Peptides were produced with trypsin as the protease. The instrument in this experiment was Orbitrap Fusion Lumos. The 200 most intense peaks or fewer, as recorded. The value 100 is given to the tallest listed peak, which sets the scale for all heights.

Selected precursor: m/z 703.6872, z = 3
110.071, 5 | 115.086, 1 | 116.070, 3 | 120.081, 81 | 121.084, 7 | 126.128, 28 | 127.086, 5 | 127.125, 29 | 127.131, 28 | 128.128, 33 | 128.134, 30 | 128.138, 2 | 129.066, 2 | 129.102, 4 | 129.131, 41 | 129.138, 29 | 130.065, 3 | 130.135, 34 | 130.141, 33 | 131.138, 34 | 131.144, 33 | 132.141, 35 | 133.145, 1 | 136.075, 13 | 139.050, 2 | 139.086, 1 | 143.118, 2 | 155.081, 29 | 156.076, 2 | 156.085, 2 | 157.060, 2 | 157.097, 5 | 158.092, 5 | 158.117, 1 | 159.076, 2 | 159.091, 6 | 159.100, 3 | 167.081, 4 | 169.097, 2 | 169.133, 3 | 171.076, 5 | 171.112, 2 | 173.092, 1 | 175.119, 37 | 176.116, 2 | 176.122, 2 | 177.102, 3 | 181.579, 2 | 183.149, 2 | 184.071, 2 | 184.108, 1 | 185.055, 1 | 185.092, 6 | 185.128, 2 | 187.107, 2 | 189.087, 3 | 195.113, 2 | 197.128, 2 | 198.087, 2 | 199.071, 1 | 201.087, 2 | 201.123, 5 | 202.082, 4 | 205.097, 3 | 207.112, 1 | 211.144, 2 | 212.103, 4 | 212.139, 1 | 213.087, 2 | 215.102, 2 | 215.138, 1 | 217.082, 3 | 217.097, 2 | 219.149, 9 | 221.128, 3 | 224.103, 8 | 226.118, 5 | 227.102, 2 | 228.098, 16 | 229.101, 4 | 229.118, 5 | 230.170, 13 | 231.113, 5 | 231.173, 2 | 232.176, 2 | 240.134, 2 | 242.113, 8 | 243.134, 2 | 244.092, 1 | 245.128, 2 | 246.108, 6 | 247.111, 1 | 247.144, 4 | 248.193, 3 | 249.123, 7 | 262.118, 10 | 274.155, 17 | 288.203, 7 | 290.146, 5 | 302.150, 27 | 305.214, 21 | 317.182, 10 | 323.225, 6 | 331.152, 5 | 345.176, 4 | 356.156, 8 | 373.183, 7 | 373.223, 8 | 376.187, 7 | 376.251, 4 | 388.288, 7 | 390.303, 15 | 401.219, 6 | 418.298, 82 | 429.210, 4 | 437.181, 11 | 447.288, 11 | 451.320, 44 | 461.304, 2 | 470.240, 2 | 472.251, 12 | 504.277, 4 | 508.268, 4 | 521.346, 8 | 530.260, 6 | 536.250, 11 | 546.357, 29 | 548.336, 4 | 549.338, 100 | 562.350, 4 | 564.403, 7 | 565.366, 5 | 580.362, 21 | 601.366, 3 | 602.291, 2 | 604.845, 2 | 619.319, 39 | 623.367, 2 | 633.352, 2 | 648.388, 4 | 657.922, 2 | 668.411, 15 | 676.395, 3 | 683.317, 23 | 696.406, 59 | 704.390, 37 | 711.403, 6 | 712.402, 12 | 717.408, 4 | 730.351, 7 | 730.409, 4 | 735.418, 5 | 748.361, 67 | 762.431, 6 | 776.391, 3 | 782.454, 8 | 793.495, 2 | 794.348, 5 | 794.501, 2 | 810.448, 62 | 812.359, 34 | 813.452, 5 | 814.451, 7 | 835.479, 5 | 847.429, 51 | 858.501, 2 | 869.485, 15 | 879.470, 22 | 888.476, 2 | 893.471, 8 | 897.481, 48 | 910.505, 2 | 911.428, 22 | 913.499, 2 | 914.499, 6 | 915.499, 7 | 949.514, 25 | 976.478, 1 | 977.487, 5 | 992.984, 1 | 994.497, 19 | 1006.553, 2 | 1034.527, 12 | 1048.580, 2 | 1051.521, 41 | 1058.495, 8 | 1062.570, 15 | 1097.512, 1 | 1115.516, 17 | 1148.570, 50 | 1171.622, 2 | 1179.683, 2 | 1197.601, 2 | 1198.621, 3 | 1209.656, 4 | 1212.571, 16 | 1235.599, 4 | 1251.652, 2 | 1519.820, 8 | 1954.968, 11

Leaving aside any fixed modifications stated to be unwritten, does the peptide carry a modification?
Yes (a TMTpro tag on the N-terminus and oxidation on M13).

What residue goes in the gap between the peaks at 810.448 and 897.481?
With a residue mass of 87.032, serine (S) matches the gap of 87.033.

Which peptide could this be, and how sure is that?
[TMTpro]-LMFNSPGFVEFVM[Oxidation]DR, 0.99

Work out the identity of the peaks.
imm. F 120.08 | imm. F iso1 121.08 | tag reporter 126.13 | internal PG-CO 127.09 | tag reporter 127.13 | tag reporter 127.13 | tag reporter 128.13 | tag reporter 128.13 | tag reporter 128.14 | tag reporter 129.13 | tag reporter 129.14 | tag reporter 130.14 | tag reporter 130.14 | tag reporter 131.14 | tag reporter 131.14 | tag reporter 132.14 | tag reporter 133.15 | internal PG 155.08 | internal PG iso1 156.09 | internal SP-CO 157.10 | y1-NH3 158.09 | internal SP-H2O 167.08 | y1 175.12 | y1 iso1 176.12 | internal GF-CO 177.10 | internal NS-H2O 184.07 | internal SP 185.09 | internal VE-CO 201.12 | internal NS 202.08 | internal GF 205.10 | internal FV-CO 219.15 | internal SPG-H2O 224.10 | internal VE 229.12 | internal SPG 242.11 | internal VM[Oxidation] 247.11 | internal FV 247.14 | internal FN 262.12 | y2 290.15 | internal PGF 302.15 | cleaved tag 305.21 | internal NSPG 356.16 | y3-CH4SO 373.18 | internal FVE 376.19 | a1 390.30 | internal PGFV 401.22 | b1 418.30 | y3 437.18 | y4-CH4SO 472.25 | a2 521.35 | internal PGFVE 530.26 | y4 536.25 | b2 549.34 | y5-CH4SO 619.32 | a3 668.41 | y5 683.32 | b3 696.41 | y6-CH4SO 748.36 | a4 782.45 | y6-H2O 794.35 | b4 810.45 | y6 812.36 | y7-CH4SO 847.43 | a5 869.49 | b5-H2O 879.47 | b5 897.48 | y7 911.43 | y8-CH4SO 994.50 | b7-NH3 1034.53 | y9-CH4SO 1051.52 | y8 1058.50 | y9-H2O 1097.51 | y9 1115.52 | y10-CH4SO 1148.57 | b8 1198.62 | y10 1212.57 | y11-CH4SO 1235.60

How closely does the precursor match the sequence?
Calculated m/z 703.6871 implies an error of +0.1 ppm.

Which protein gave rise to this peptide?
26S proteasome non-ATPase regulatory subunit 5 (Psmd5, Q8BJY1), residues 430 to 444.

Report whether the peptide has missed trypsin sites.
Missed sites: 0.

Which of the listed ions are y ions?
y1, y2, y3, y4, y5, y6, y7, y8, y9 and y10.